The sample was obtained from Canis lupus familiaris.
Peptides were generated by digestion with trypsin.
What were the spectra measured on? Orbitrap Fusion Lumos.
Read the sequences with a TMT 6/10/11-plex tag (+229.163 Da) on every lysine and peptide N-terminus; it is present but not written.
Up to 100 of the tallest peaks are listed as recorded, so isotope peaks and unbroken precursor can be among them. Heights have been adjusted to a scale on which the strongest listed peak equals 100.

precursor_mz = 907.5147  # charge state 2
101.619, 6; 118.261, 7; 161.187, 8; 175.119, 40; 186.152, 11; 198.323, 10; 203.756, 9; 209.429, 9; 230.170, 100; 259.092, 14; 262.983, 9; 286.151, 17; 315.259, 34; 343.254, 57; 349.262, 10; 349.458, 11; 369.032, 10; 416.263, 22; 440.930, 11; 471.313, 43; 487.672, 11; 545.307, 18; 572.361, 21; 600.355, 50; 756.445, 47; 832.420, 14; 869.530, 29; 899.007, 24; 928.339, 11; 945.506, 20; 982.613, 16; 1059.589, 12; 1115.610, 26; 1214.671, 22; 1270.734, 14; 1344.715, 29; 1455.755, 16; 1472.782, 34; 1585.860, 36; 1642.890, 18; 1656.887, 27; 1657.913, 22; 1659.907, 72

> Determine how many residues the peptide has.
Residues: 14.

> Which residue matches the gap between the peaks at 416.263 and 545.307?
A gap of 129.044 fits glutamate (E), residue mass 129.043.

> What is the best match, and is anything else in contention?
LQEVGILSAEELQR
How sure: 0.99

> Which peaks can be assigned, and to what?
- y(1), 175.119
- intact tag, 230.170
- int. EE, 259.092
- y(2)-NH3, 286.151
- a(1), 315.259
- b(1), 343.254
- y(3), 416.263
- b(2), 471.313
- y(4), 545.307
- a(3), 572.361
- b(3), 600.355
- b(5), 756.445
- y(7), 832.420
- b(6), 869.530
- parent-NH3^2, 899.007
- y(8), 945.506
- b(7), 982.613
- y(10), 1115.610
- y(11), 1214.671

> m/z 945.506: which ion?
At m/z 945.506: y(8), corresponding to the last 8 residues (LSAEELQR), charge 1+.

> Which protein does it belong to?
Plectin (PLEC, A0A8I3N0L9), residues 2737 to 2750.